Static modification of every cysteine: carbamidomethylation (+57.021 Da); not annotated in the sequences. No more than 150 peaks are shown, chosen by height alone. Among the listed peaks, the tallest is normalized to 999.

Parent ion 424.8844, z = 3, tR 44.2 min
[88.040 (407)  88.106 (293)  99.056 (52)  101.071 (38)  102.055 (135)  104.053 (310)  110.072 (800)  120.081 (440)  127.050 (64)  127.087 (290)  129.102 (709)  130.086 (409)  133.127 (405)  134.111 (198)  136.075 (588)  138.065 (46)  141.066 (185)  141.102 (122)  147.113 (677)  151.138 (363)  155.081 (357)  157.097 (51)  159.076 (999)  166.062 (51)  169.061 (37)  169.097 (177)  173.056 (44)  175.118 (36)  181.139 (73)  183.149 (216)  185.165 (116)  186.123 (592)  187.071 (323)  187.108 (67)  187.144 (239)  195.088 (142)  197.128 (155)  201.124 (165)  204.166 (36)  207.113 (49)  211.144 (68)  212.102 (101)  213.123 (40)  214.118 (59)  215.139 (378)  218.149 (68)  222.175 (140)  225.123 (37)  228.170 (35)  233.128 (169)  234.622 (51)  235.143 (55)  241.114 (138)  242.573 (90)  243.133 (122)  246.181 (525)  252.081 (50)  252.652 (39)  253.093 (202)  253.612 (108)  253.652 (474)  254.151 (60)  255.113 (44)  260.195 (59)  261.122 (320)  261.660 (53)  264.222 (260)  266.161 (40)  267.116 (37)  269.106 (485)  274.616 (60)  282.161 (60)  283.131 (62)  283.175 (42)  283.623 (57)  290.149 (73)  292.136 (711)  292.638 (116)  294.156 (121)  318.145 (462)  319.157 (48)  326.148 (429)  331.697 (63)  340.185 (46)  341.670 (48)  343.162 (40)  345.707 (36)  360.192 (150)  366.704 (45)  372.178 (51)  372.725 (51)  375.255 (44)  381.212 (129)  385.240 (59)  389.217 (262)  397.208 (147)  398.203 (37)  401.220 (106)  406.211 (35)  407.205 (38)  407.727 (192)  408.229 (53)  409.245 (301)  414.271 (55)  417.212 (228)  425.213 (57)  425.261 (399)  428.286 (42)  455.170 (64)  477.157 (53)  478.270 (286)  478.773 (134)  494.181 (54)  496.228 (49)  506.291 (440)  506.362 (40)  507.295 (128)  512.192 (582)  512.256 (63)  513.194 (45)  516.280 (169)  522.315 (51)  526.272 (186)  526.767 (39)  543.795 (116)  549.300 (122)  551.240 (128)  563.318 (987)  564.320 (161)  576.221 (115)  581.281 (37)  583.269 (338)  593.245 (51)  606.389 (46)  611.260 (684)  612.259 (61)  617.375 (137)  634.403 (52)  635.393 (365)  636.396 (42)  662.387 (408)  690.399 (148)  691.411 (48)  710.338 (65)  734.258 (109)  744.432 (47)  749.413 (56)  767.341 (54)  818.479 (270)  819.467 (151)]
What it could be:
1. DAMHGVVGPYVK | near certain
Modified residues: none; Cleavages seen: 10 of 11; Protein: Phosphoglucomutase-1 (PGM1, P36871); Organism: Homo sapiens; Observed mass: 1271.631 Da; Stretches of unproven order: D1-A2
Peak identities: 88.040 [a1] | 104.053 [immonium M] | 110.072 [immonium H] | 127.087 [int(GP-CO)] | 129.102 [y1-H2O] | 130.086 [y1-NH3] | 136.075 [immonium Y] | 147.113 [y1] | 155.081 [int(GP)] | 157.097 [int(GV)] | 159.076 [a2] | 169.061 [b2-H2O] | 187.071 [b2] | 195.088 [int(HG)] | 228.170 [y2-H2O] | 233.128 [int(PY-CO)] | 246.181 [y2] | 253.652 [y4^2] | 254.151 [int(VGP)] | 261.122 [int(PY)] | 269.106 [int(MH)] | 282.161 [y5^2] | 294.156 [int(HGV)] | 318.145 [int(GPY)] | 331.697 [y6^2] | 360.192 [int(PYV)] | 409.245 [y3] | 417.212 [int(VGPY)] | 455.170 [b4] | 478.270 [y9^2] | 478.773 [y9^2+i] | 494.181 [b5-H2O] | 506.291 [y4] | 507.295 [y4+i] | 512.192 [b5] | 513.194 [b5+i] | 543.795 [y10^2] | 563.318 [y5] | 564.320 [y5+i] | 583.269 [a6] | 593.245 [b6-H2O] | 611.260 [b6] | 612.259 [b6+i] | 662.387 [y6] | 744.432 [y7-NH3] | 818.479 [y8]

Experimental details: Sample organism: Homo sapiens. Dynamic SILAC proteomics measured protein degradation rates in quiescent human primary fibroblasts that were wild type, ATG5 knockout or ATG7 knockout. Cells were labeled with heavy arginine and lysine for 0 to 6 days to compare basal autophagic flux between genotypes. Conditions of this sample: strain: HCA2-hTert; material: primary fibroblasts; genotype: wild type; treatment: heavy SILAC labeling (13C6 Arg, 13C6 Lys); time: 4 days of labeling; medium: SILAC MEM with 15% dialyzed FBS; setting: confluent quiescent culture; fraction: 4. Note that fragmentation was by HCD.